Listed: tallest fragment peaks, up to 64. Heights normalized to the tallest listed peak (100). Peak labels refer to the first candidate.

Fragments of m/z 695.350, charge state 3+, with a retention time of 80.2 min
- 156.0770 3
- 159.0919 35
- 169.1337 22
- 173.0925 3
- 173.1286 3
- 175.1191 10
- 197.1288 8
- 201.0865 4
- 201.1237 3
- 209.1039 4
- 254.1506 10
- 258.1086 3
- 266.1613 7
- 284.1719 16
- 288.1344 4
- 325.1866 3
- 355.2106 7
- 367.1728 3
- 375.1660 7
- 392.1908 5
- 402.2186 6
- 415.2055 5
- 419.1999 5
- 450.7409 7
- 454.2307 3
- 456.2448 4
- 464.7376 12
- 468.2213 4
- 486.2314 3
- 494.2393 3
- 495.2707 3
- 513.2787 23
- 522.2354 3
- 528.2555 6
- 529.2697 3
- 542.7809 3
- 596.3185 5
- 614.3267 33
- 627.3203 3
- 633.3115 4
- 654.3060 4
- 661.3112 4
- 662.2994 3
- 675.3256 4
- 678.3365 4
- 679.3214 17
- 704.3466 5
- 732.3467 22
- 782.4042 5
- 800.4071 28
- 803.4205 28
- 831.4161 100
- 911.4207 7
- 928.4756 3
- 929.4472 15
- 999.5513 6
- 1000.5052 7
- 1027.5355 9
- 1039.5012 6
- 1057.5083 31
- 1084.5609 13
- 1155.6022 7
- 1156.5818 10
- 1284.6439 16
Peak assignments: {"284.1719": "y2 +HK", "355.2106": "y3 +A", "513.2787": "y5 +GT", "614.3267": "y6 +T", "800.4071": "y7 +W", "929.4472": "y8 +E", "1057.5083": "y10 +GA", "1156.5818": "y11 +V", "627.3203": "y12^2 +P", "528.2555": "b4", "675.3256": "b5 +F", "732.3467": "b6 +G", "831.4161": "b7 +V", "928.4756": "b8 +P", "464.7376": "b8^2", "1027.5355": "b9 +V", "1084.5609": "b10 +G", "542.7809": "b10^2", "1155.6022": "b11 +A", "1284.6439": "b12 +E", "266.1613": "y2-H2O", "495.2707": "y5-H2O", "596.3185": "y6-H2O", "782.4042": "y7-H2O", "392.1908": "y7-NH3^2", "1039.5012": "y10-H2O", "803.4205": "a7", "169.1337": "int(VP-CO)", "173.0925": "int(TA)", "197.1288": "int(VP)", "201.0865": "int(AE)", "209.1039": "int(AH)", "254.1506": "int(GVP)", "258.1086": "int(GAE)", "288.1344": "int(WT)", "325.1866": "int(PVGA)", "367.1728": "int(GTAH)", "454.2307": "int(PVGAE)", "159.0919": "W immonium"}
Plausible peptides:
1. [Carbamidomethyl]-VAYHFGVPVGAEWTGTAHK (confidence 0.35)
2. VAYH[Carbamidomethyl]FGVPVGAEWTGTAHK (confidence 0.35)
Observed mass: 2083.028 Da

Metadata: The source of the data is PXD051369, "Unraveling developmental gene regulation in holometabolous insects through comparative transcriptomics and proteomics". The sample was taken from Bombyx mori. Developmental time course of the silkworm Bombyx mori covering egg, larval, pupal and adult stages, profiled by paired proteomics and 3' RNA-seq from the same whole-animal samples. Five pooled replicates per timepoint were measured by label-free single-shot proteomics to characterise stage-specific protein dynamics and compare them with transcripts and with Drosophila melanogaster. Recorded for this sample: material: whole animal; time: egg, freshly laid (white); stage: egg. Protein cleavage by trypsin. Acquisition details: instrument Orbitrap Exploris 480, fragmentation HCD.